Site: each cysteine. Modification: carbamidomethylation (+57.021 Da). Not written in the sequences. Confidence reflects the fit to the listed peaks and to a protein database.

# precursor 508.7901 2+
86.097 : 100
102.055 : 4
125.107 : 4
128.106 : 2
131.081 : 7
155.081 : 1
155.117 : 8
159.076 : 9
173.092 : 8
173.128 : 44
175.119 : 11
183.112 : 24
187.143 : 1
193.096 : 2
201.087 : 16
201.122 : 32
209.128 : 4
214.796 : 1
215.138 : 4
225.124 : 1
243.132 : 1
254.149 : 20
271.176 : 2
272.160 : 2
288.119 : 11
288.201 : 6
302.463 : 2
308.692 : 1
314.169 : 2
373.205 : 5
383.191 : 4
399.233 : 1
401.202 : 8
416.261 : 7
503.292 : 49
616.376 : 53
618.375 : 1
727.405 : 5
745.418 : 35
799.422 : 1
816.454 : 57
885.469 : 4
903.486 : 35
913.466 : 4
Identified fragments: {"86.097": "immonium L/I", "102.055": "immonium E", "131.081": "internal SA-CO", "159.076": "internal SA", "173.092": "internal AE-CO", "173.128": "a2", "175.119": "y1", "183.112": "b2-H2O", "201.087": "internal AE", "201.122": "b2", "215.138": "internal EL-CO", "225.124": "internal EL-H2O", "243.132": "internal EL", "254.149": "b3-H2O", "271.176": "y2-NH3", "272.160": "b3", "288.119": "internal SAE", "288.201": "y2", "308.692": "y5++", "314.169": "internal AEL", "373.205": "a4", "383.191": "b4-H2O", "399.233": "y3-NH3", "401.202": "b4", "416.261": "y3", "503.292": "y4", "616.376": "y5", "727.405": "y6-H2O", "745.418": "y6", "799.422": "y7-NH3", "816.454": "y7", "885.469": "y8-H2O", "903.486": "y8"}
Putative IDs: {"LSAELSQLR": "99%"}
Mods: none; Formula: C43H77N13O15; Calculated mass: 1015.5662 Da; Mass error: -0.6 ppm; Explained intensity: 95%; Backbone bonds with an ion: 8 of 8; From protein: Paramyosin (100114679, A0A7M7H8N9); Protein positions: 489-497; Observed mass: 1015.566 Da; Order not shown by the fragments: none

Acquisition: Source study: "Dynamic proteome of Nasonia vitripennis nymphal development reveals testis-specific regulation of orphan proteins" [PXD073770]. The sample was taken from Nasonia vitripennis. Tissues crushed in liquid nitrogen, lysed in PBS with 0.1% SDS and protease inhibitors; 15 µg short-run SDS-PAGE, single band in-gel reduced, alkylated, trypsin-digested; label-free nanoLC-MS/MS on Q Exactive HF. The digesting enzyme was trypsin. Analysis was carried out on Q Exactive HF.